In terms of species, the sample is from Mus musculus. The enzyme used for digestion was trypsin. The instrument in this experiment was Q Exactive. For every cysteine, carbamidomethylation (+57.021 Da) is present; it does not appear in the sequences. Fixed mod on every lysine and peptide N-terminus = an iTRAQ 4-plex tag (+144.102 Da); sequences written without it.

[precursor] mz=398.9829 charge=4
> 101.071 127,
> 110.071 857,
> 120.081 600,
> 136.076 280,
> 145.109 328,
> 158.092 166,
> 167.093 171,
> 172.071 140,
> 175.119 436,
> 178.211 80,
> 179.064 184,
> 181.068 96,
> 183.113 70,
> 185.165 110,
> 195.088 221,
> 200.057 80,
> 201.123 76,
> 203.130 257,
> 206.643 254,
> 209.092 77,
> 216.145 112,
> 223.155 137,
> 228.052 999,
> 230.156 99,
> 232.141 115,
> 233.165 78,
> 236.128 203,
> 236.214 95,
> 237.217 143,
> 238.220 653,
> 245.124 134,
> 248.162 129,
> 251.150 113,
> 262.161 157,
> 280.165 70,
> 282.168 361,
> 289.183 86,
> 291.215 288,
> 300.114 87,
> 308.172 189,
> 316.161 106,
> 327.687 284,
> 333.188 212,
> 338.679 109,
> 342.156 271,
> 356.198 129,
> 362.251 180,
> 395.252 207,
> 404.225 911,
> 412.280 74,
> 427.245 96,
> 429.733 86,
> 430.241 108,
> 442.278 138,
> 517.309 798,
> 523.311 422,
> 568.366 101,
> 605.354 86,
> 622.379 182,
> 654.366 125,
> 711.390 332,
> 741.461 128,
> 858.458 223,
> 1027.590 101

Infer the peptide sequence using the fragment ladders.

A neutral mass of 1591.902 Da follows from the precursor at m/z 398.9829 with charge 4+.

y ladder from the C-terminus, baseline water + proton = 19.018:
y1 175.119: +156.101 = R
y3 333.188: +158.069 = perhaps A + S, or G + T (order unknown)
y4 404.225: +71.037 = A
y5 517.309: +113.084 = L/I
y6 654.366: +137.057 = H
y7 711.390: +57.024 = G
y8 858.458: +147.068 = F
Difference between MH+ and the last y ion: 734.45 = a gap that this step does not resolve

b series, N-terminal end first, starting from the mass of a proton (1.007):
b1 282.168: +281.161 = H with the terminal +144.10
b2 395.252: +113.084 = L/I
b3 523.311: +128.059 = Q
b4 622.379: +99.068 = V

Given the precursor mass, the b ion at 622.379 and the y ion at 858.458 break bonds that are 113.08 apart: L/I

Reading, N- to C-terminus: HLQVLFGHLA[158.069 Da]R (unresolved stretches are given as masses). L = Leu or Ile.

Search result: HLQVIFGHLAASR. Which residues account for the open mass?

158.069 = AS (calculated 158.069)
The peptide's calculated mass is 1591.907 Da.

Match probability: 99%
Matched peaks: y1+ (175.12); y3+ (333.19); y4+ (404.23); y5+ (517.31); y6+ (654.37); y6++ (327.69); y7+ (711.39); y7++ (356.20); y8+ (858.46); y8++ (429.73); b1+ (282.17); b2+ (395.25); b3+ (523.31); b3++ (262.16); b4+ (622.38); y1-NH3+ (158.09); y2-NH3+ (245.12); y3-NH3+ (316.16); b4-NH3+ (605.35); int GH-CO (167.09); int GH (195.09); int HL-CO (223.16); int HL (251.15); int GHL (308.17); int FGH (342.16); immonium Q (101.07); immonium H (110.07); immonium F (120.08); tag ion (145.11)